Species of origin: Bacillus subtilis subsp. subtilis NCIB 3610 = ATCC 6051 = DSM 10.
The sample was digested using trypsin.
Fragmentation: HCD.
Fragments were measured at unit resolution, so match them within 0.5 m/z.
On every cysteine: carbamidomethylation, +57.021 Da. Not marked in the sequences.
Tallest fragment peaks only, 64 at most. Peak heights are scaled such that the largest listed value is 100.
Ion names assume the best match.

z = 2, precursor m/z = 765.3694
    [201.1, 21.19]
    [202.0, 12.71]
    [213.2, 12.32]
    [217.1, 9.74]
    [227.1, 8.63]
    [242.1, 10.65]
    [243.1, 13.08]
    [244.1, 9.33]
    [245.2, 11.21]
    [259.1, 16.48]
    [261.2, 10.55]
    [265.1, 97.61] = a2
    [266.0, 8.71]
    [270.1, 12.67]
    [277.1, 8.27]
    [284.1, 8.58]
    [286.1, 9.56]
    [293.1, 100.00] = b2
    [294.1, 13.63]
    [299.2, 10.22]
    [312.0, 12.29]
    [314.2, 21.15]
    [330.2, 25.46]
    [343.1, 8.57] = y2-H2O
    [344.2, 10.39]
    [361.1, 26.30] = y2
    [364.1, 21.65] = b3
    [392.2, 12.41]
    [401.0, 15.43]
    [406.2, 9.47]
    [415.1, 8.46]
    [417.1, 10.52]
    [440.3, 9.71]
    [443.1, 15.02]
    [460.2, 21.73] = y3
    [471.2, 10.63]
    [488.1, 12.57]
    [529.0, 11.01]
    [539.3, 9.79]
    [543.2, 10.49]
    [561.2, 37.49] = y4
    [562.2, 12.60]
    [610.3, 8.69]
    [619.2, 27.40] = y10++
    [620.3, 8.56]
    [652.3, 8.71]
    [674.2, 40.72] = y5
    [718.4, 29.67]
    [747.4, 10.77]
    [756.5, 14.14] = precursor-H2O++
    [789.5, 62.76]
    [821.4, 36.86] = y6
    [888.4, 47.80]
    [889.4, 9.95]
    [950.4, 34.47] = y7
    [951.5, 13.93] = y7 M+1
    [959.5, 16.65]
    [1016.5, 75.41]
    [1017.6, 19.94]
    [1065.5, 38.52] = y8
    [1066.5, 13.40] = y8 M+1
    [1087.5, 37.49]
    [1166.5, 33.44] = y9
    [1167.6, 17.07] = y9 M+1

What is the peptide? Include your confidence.
YEATDEFLTVWR (high)